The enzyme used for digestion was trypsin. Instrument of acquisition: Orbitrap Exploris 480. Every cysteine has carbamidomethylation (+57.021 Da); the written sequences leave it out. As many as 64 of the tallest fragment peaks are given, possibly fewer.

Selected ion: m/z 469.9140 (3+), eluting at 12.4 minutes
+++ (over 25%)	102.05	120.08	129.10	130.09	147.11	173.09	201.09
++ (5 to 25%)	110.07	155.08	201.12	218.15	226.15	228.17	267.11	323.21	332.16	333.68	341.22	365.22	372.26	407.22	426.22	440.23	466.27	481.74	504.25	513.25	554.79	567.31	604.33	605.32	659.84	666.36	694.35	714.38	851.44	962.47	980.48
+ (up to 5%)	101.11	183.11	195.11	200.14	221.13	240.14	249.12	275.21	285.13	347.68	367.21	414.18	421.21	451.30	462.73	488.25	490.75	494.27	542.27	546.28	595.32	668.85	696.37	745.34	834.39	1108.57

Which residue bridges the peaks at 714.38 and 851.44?
The spacing comes out at 137.06. That corresponds to histidine (H), residue mass 137.06.

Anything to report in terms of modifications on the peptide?
No, none to report.

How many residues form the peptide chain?
It has 12 residues.

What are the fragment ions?
  147.11 y(1)
  218.15 y(2)
  365.22 y(3)
  183.11 y(3)++
  466.27 y(4)
  567.31 y(5)
  714.38 y(6)
  851.44 y(7)
  426.22 y(7)++
  980.48 y(8)
  490.75 y(8)++
  1108.57 y(9)
  554.79 y(9)++
  604.33 y(10)++
  668.85 y(11)++
  201.09 b(2)
  694.35 b(6)
  347.68 b(6)++
  421.21 b(7)++
  129.10 y(1)-H2O
  130.09 y(1)-NH3
  200.14 y(2)-H2O
  201.12 y(2)-NH3
  696.37 y(6)-H2O
  962.47 y(8)-H2O
  481.74 y(8)-H2O++
  546.28 y(9)-NH3++
  595.32 y(10)-H2O++
  659.84 y(11)-H2O++
  462.73 b(8)-H2O++
  513.25 b(9)-H2O++
  173.09 a(2)
  666.36 a(6)
  221.13 int. FT-CO
  228.17 int. VK
  249.12 int. FT
  267.11 int. EH
  285.13 int. HF
  414.18 int. EHF
  494.27 int. VKEH
  542.27 int. KEHF
  101.11 K immonium
  102.05 E immonium
  110.07 H immonium
  120.08 F immonium

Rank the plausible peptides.
AEVKEHFTTFAK (confident, 99%)

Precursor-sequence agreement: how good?
Since the calculated m/z is 469.9137, the error works out to +0.5 ppm.